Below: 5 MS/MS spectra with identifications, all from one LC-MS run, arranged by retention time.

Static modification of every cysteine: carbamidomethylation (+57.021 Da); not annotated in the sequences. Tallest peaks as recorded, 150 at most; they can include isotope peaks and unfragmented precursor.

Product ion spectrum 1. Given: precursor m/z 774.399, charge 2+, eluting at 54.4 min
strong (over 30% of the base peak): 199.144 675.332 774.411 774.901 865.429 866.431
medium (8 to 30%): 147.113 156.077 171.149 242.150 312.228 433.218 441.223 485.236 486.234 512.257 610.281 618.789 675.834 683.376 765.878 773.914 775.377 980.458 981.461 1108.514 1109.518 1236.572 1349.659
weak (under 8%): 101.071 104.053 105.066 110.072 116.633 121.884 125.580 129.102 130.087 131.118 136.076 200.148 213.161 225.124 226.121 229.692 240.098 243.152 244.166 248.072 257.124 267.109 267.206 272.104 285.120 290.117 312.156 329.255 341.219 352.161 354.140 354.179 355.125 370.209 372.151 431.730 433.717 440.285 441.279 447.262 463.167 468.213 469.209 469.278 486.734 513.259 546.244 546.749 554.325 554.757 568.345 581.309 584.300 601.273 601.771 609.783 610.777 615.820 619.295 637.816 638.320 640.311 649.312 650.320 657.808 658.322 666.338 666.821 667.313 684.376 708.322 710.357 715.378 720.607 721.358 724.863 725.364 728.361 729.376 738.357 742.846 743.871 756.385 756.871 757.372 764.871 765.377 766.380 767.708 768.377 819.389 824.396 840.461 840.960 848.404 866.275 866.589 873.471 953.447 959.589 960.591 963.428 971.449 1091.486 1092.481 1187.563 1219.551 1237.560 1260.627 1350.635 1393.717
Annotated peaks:
mz,ion
156.077,y(1)+
285.120,y(2)+
441.223,y(3)+
512.257,y(4)+
640.311,y(5)+
768.377,y(6)+
865.429,y(7)+
433.218,y(7)++
980.458,y(8)+
1108.514,y(9)+
554.757,y(9)++
1236.572,y(10)+
618.789,y(10)++
1349.659,y(11)+
675.332,y(11)++
724.863,y(12)++
199.144,b(2)+
312.228,b(3)+
440.285,b(4)+
568.345,b(5)+
683.376,b(6)+
267.109,y(2)-H2O+
848.404,y(7)-NH3+
963.428,y(8)-NH3+
1091.486,y(9)-NH3+
546.244,y(9)-NH3++
1219.551,y(10)-NH3+
609.783,y(10)-H2O++
610.281,y(10)-NH3++
666.821,y(11)-NH3++
171.149,a(2)+
213.161,int(VL)
226.121,int(PQ)
242.150,int(LQ)
257.124,int(QQ)
341.219,int(VLQ)
354.179,int(PQQ)
370.209,int(LQQ)
372.151,int(QQD)
469.278,int(VLQQ)
485.236,int(LQQD)
710.357,int(PQQARE)
101.071,Imm-Q
110.072,Imm-H
200.148,b(2)+ isotope
243.152,int(LQ) isotope
433.717,y(7)++ isotope
513.259,y(4)+ isotope
546.749,y(9)-NH3++ isotope
610.777,y(10)-NH3++ isotope
619.295,y(10)++ isotope
675.834,y(11)++ isotope
684.376,b(6)+ isotope
866.431,y(7)+ isotope
981.461,y(8)+ isotope
1092.481,y(9)-NH3+ isotope
1109.518,y(9)+ isotope
First choice: VVLQQDPQQAREH
Confidence: 0.99
Not ruled out: -
Measured neutral mass: 1546.783 Da; Order not shown by the fragments: none

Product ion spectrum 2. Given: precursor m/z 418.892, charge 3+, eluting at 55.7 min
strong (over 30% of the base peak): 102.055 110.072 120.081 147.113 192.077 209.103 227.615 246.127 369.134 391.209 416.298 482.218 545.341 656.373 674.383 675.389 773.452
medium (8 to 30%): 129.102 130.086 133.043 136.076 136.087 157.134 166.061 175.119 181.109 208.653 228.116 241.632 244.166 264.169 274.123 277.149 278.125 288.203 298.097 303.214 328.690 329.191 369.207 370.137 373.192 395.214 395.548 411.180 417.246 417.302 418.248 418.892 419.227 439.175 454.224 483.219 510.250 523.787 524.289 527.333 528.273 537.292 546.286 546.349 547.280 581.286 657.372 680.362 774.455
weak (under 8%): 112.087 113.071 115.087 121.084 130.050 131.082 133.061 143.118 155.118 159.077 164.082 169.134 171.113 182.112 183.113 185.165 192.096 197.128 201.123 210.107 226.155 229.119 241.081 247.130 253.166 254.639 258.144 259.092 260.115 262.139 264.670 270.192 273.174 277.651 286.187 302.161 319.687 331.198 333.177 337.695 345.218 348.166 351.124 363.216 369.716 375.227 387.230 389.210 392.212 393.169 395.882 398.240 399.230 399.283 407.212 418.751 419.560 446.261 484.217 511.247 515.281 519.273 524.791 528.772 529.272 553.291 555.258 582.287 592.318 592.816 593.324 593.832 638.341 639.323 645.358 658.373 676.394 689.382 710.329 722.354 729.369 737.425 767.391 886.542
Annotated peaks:
mz,ion
147.113,y(1)+
303.214,y(2)+
416.298,y(3)+
208.653,y(3)++
545.341,y(4)+
273.174,y(4)++
674.383,y(5)+
337.695,y(5)++
773.452,y(6)+
387.230,y(6)++
886.542,y(7)+
523.787,y(8)++
592.318,y(9)++
395.214,y(9)+++
209.103,b(2)+
369.134,b(3)+
482.218,b(4)+
581.286,b(5)+
710.329,b(6)+
129.102,y(1)-H2O+
130.086,y(1)-NH3+
286.187,y(2)-NH3+
527.333,y(4)-H2O+
264.169,y(4)-H2O++
656.373,y(5)-H2O+
328.690,y(5)-H2O++
351.124,b(3)-H2O+
411.180,b(7)-H2O++
181.109,a(2)+
454.224,a(4)+
553.291,a(5)+
418.892,parent+++
201.123,int(VE-CO)
229.119,int(VE)
241.081,int(EE-H2O)
246.127,int(CL-CO)
259.092,int(EE)
270.192,int(LR)
274.123,int(CL)
298.097,int(HC)
373.192,int(CLV)
510.250,int(HCLV)
102.055,Imm-E
110.072,Imm-H
112.087,Imm-R-NH3
133.043,Imm-C(cam)
182.112,a(2)+ isotope
210.107,b(2)+ isotope
247.130,int(CL-CO) isotope
264.670,y(4)-H2O++ isotope
329.191,y(5)-H2O++ isotope
370.137,b(3)+ isotope
395.548,y(9)+++ isotope
395.882,y(9)+++ 2nd isotope
417.302,y(3)+ isotope
419.227,parent+++ isotope
419.560,parent+++ 2nd isotope
483.219,b(4)+ isotope
524.289,y(8)++ isotope
524.791,y(8)++ 2nd isotope
546.349,y(4)+ isotope
582.287,b(5)+ isotope
592.816,y(9)++ isotope
657.372,y(5)-H2O+ isotope
658.373,y(5)-H2O+ 2nd isotope
675.389,y(5)+ isotope
676.394,y(5)+ 2nd isotope
774.455,y(6)+ isotope
First choice: AHCLVEELRK
Confidence: 0.99
Not ruled out: -
Measured neutral mass: 1253.654 Da; Order not shown by the fragments: none

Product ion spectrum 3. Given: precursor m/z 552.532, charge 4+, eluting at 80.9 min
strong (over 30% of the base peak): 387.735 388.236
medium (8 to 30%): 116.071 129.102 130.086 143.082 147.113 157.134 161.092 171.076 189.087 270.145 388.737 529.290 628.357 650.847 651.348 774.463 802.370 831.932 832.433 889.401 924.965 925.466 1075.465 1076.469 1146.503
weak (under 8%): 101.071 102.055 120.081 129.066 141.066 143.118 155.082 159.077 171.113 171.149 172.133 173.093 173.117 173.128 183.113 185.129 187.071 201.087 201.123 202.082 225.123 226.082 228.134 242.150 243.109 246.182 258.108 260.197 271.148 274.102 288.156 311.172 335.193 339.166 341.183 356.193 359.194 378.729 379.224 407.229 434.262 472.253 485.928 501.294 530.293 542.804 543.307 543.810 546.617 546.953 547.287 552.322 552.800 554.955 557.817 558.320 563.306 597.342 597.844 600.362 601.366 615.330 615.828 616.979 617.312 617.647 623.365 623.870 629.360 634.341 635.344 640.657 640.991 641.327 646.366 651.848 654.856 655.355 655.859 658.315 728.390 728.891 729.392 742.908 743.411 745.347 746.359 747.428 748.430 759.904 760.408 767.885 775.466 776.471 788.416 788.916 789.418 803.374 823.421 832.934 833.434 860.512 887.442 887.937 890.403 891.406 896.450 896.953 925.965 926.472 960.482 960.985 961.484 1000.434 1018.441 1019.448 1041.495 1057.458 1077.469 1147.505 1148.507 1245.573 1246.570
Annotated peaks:
mz,ion
147.113,y(1)+
246.182,y(2)+
774.463,y(7)+
387.735,y(7)++
759.904,y(14)++
788.416,y(15)++
831.932,y(16)++
554.955,y(16)+++
896.450,y(17)++
924.965,y(18)++
616.979,y(18)+++
960.482,y(19)++
640.657,y(19)+++
189.087,b(2)+
288.156,b(3)+
359.194,b(4)+
129.102,y(1)-H2O+
130.086,y(1)-NH3+
379.224,y(7)-NH3++
823.421,y(16)-NH3++
887.442,y(17)-H2O++
171.076,b(2)-H2O+
270.145,b(3)-H2O+
341.183,b(4)-H2O+
161.092,a(2)+
101.071,int(AG-CO)
129.066,int(AG)
141.066,int(SA-H2O)
143.118,int(VA-CO)
159.077,int(SA)
171.113,int(VA)
173.128,int(TV-CO)
183.113,int(TV-H2O)
187.071,int(GE)
201.123,int(TV)
228.134,int(VAG)
258.108,int(AGE)
274.102,int(GES)
472.253,int(DTVR)
529.290,int(PRGFA)
628.357,int(PRGFAV)
102.055,Imm-E
120.081,Imm-F
271.148,b(3)-H2O+ isotope
388.236,y(7)++ isotope
388.737,y(7)++ 2nd isotope
530.293,int(PRGFA) isotope
617.312,y(18)+++ isotope
617.647,y(18)+++ 2nd isotope
629.360,int(PRGFAV) isotope
640.991,y(19)+++ isotope
641.327,y(19)+++ 2nd isotope
760.408,y(14)++ isotope
775.466,y(7)+ isotope
776.471,y(7)+ 2nd isotope
788.916,y(15)++ isotope
789.418,y(15)++ 2nd isotope
832.433,y(16)++ isotope
832.934,y(16)++ 2nd isotope
833.434,y(16)++ 3rd isotope
887.937,y(17)-H2O++ isotope
896.953,y(17)++ isotope
925.466,y(18)++ isotope
925.965,y(18)++ 2nd isotope
926.472,y(18)++ 3rd isotope
960.985,y(19)++ isotope
961.484,y(19)++ 2nd isotope
First choice: STVAGESGSADTVRDPRGFAVK
Confidence: 0.99
Not ruled out: -
Measured neutral mass: 2206.099 Da; Order not shown by the fragments: S1-T2, S9-D15, P16-A20

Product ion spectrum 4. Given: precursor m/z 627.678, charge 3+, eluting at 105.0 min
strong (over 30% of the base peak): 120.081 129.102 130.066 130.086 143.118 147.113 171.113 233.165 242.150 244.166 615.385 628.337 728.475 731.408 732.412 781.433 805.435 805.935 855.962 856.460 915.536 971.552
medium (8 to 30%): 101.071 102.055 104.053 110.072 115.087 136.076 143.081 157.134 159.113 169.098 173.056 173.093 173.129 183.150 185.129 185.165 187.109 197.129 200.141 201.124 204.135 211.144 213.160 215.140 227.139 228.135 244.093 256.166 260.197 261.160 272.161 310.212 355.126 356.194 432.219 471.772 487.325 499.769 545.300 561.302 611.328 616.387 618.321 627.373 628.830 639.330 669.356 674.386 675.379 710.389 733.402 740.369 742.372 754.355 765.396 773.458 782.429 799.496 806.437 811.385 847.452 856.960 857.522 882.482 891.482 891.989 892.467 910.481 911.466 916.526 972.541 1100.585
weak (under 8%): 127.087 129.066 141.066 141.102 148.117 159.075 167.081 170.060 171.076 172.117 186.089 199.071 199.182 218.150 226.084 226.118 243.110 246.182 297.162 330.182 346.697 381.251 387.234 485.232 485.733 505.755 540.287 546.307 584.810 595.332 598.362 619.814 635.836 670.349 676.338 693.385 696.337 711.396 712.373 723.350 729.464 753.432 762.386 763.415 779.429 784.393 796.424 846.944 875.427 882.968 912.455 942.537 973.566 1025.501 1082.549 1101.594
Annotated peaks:
mz,ion
147.113,y(1)+
260.197,y(2)+
487.325,y(4)+
244.166,y(4)++
615.385,y(5)+
728.475,y(6)+
799.496,y(7)+
971.552,y(9)+
1100.585,y(10)+
805.435,y(15)++
855.962,y(16)++
891.482,y(17)++
171.113,b(2)+
272.161,b(3)+
710.389,b(7)+
781.433,b(8)+
910.481,b(9)+
1025.501,b(10)+
129.102,y(1)-H2O+
130.086,y(1)-NH3+
598.362,y(5)-NH3+
670.349,y(13)-NH3++
796.424,y(15)-H2O++
847.452,y(16)-NH3++
882.482,y(17)-H2O++
882.968,y(17)-NH3++
346.697,b(7)-H2O++
763.415,b(8)-H2O+
892.467,b(9)-H2O+
143.118,a(2)+
242.150,int(GAI)
244.093,int(N(deam)GA)
356.194,int(IQN)
101.071,Imm-Q
102.055,Imm-E
148.117,y(1)+ isotope
172.117,b(2)+ isotope
616.387,y(5)+ isotope
711.396,b(7)+ isotope
805.935,y(15)++ isotope
806.437,y(15)++ 2nd isotope
856.460,y(16)++ isotope
856.960,y(16)++ 2nd isotope
891.989,y(17)++ isotope
1101.594,y(10)+ isotope
First choice: VATPRNAAEN(deam)GAIQNLIK
Confidence: 0.99
Not ruled out: -
Measured neutral mass: 1880.012 Da; Order not shown by the fragments: P4-A7, N15-L16

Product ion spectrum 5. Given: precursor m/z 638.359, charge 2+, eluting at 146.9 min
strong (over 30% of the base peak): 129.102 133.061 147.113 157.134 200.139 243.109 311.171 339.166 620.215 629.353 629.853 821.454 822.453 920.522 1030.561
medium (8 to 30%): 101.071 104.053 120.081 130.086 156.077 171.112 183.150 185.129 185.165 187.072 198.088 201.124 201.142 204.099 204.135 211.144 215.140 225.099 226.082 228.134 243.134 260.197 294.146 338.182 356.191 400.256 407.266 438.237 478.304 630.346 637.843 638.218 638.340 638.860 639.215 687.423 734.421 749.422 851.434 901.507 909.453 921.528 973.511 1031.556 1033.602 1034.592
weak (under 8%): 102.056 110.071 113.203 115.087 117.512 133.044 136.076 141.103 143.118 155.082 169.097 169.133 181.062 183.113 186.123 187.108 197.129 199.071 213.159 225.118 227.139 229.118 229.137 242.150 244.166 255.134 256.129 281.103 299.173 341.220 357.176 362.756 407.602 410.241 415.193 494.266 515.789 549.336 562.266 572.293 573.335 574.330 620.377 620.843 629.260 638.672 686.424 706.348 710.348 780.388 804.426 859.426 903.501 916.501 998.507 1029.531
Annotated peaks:
mz,ion
147.113,y(1)+
260.197,y(2)+
407.266,y(3)+
478.304,y(4)+
549.336,y(5)+
620.377,y(6)+
734.421,y(7)+
821.454,y(8)+
920.522,y(9)+
1033.602,y(10)+
574.330,y(11)++
243.109,b(2)+
356.191,b(3)+
129.102,y(1)-H2O+
130.086,y(1)-NH3+
804.426,y(8)-NH3+
903.501,y(9)-NH3+
225.099,b(2)-H2O+
226.082,b(2)-NH3+
338.182,b(3)-H2O+
339.166,b(3)-NH3+
438.237,b(4)-NH3+
710.348,b(7)-NH3+
851.434,b(9)-H2O+
998.507,b(10)-H2O+
101.071,a(1)+
629.353,parent-H2O++
169.097,int(VS-H2O)
185.165,int(IV-CO)
187.108,int(VS)
200.139,int(NI-CO)
213.159,int(IV)
228.134,int(NI)
120.081,Imm-F
201.142,int(NI-CO) isotope
229.137,int(NI) isotope
629.853,parent-H2O++ isotope
822.453,y(8)+ isotope
921.528,y(9)+ isotope
First choice: QNIVSNAAAFLK
Confidence: 0.99
Not ruled out: -
Measured neutral mass: 1274.703 Da; Order not shown by the fragments: none

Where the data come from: Organism of origin: Homo sapiens. Conditions of this sample: method: Q Exactive, LC-MS/MS. MS/MS fragmentation: HCD.